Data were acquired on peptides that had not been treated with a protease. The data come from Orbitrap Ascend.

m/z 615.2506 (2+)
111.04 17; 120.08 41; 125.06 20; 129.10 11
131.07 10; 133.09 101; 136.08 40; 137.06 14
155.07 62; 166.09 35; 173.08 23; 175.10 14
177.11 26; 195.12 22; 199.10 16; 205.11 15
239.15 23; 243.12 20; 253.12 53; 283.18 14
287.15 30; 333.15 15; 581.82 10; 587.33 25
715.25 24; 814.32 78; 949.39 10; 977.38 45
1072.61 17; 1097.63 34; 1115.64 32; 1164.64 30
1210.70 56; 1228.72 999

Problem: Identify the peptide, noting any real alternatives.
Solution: WHDM(ox)EVYSF
Assignment confidence: secure, 98%

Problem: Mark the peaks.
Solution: b6 814.32, y2 253.12, b7 977.38, F immonium 120.08, Y immonium 136.08, y1 166.09, b5 715.25, a7 949.39

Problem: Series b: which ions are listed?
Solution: b5, b6 and b7.